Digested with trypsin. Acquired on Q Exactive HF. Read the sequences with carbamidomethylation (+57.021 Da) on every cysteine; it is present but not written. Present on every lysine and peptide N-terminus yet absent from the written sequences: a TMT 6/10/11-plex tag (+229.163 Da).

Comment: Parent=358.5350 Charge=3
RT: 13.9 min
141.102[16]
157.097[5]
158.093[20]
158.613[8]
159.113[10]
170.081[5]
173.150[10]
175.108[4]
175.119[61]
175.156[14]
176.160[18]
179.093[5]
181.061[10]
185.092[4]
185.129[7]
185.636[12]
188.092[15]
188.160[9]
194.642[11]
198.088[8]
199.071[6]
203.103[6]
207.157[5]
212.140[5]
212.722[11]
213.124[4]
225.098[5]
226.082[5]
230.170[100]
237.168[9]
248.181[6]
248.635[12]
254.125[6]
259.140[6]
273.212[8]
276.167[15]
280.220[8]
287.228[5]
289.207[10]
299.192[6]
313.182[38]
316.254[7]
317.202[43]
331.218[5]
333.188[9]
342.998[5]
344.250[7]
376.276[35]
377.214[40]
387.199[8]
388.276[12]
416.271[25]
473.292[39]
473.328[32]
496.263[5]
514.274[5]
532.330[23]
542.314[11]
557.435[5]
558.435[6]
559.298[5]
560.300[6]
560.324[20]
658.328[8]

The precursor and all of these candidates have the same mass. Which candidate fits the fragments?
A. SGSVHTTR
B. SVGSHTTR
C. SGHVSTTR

B
b and y ions matched in the spectrum: 6 for A, 9 for B and 4 for C.

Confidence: high
Assigned peaks: {"y1-NH3": 158.093, "y1": 175.119, "cleaved tag": 230.170, "y4-H2O^2": 248.635, "y2-NH3": 259.140, "y2": 276.167, "a1": 289.207, "b1": 317.202, "y3": 377.214, "a2": 388.276, "b2": 416.271, "b3": 473.292, "y4-H2O": 496.263, "y4": 514.274, "a4": 532.330, "b4-H2O": 542.314, "b4": 560.324, "y6": 658.328}